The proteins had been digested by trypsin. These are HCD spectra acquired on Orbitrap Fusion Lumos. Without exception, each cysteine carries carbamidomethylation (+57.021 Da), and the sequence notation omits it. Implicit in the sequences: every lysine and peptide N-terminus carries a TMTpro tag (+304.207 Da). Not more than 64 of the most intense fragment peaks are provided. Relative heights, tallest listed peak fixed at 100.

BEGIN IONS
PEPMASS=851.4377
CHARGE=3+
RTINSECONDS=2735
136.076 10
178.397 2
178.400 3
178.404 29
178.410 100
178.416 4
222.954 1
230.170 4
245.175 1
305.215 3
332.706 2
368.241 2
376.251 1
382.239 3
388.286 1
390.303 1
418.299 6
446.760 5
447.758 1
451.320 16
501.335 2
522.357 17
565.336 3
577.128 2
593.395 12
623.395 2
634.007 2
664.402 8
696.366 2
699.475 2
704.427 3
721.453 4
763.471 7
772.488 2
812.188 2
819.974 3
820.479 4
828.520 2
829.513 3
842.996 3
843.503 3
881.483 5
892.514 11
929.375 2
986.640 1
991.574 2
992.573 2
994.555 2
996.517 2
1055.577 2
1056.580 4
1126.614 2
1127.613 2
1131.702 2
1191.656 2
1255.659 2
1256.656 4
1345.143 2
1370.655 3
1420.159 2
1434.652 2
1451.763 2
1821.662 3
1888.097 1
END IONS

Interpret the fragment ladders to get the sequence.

A precursor at m/z 851.4377 with charge 3+ means a neutral mass of 2551.291 Da.

Here is the y series, read from the C-terminus and starting from water plus a proton (19.018):
y1 451.320: +432.302 = K(+304.21)
y2 522.357: +71.037 = A
y3 593.395: +71.038 = A
y4 721.453: +128.058 = Q
y5 881.483: +160.030 = C(+57.02)
Mass difference, last y ion to MH+: 1670.82 = residues not identified by this step

With a proton (1.007) as the starting point, the b ladder from the N-terminus reads:
b1 418.299: +417.292 = L/I with the terminal +304.21
b2 565.336: +147.037 = M(+15.99)
b3 664.402: +99.066 = V
b4 763.471: +99.069 = V
b5 892.514: +129.043 = E
b6 1055.577: +163.063 = Y
b7 1126.614: +71.037 = A
b8 1255.659: +129.045 = E

Between the cleavages of b 1255.659 and y 881.483, by the precursor mass: 416.16 = residues not identified by this step

Putting the steps together: LM(ox)VVEYAE[416.16]CQAAK. This is not a full sequence. Mass does not tell L from I, so L stands for either.

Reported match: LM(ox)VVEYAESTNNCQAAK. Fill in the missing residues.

STNN weighs 416.166, for the gap of 416.16.
The peptide's calculated mass is 2551.291 Da.

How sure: 99%
Interpreted peaks:
m/z 451.320: y1
m/z 522.357: y2
m/z 593.395: y3
m/z 721.453: y4
m/z 881.483: y5
m/z 418.299: b1
m/z 565.336: b2
m/z 664.402: b3
m/z 763.471: b4
m/z 892.514: b5
m/z 1055.577: b6
m/z 1126.614: b7
m/z 1255.659: b8
m/z 704.427: y4-NH3
m/z 501.335: b2-CH4SO
m/z 699.475: b4-CH4SO
m/z 828.520: b5-CH4SO
m/z 991.574: b6-CH4SO
m/z 1191.656: b8-CH4SO
m/z 390.303: a1
m/z 136.076: immonium Y
m/z 305.215: whole tag
m/z 992.573: b6-CH4SO M+1
m/z 1127.613: b7 M+1